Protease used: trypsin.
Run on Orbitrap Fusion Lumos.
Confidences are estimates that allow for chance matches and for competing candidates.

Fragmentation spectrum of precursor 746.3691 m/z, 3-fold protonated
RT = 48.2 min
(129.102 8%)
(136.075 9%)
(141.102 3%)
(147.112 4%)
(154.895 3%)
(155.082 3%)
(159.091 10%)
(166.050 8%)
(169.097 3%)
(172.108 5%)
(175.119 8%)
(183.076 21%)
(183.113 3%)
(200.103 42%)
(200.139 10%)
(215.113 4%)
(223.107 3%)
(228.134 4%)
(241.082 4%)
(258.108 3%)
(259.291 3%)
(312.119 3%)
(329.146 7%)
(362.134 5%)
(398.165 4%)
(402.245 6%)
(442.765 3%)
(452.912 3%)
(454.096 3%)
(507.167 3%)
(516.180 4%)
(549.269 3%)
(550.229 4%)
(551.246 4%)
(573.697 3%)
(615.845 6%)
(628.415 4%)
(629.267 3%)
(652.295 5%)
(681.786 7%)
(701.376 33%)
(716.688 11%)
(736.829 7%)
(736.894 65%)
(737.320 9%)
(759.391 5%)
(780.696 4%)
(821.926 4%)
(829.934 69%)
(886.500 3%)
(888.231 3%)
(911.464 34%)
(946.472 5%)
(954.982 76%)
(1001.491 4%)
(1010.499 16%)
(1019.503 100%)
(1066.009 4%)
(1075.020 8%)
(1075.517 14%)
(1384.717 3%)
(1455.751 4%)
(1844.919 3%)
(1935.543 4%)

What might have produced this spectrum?
AQESYWAGNSTREELLAVGR
Posterior probability: 99%

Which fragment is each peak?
[(136.075, "Imm-Y"), (159.091, "Imm-W"), (172.108, "a2+"), (175.119, "y1+"), (183.076, "b2-NH3+"), (200.103, "b2+"), (215.113, "y2-NH3+"), (228.134, "int AVG"), (258.108, "int QE"), (312.119, "b3-NH3+"), (329.146, "b3+"), (398.165, "b4-H2O+"), (402.245, "y4+"), (615.845, "y11++"), (628.415, "y6+"), (701.376, "y13++"), (736.894, "y14++"), (829.934, "y15++"), (886.500, "y8+"), (911.464, "y16++"), (946.472, "y17-NH3++"), (954.982, "y17++"), (1010.499, "y18-H2O++"), (1019.503, "y18++"), (1075.020, "y19-NH3++"), (1075.517, "y19-NH3++ isotope"), (1384.717, "y13-NH3+"), (1455.751, "y14-NH3+")]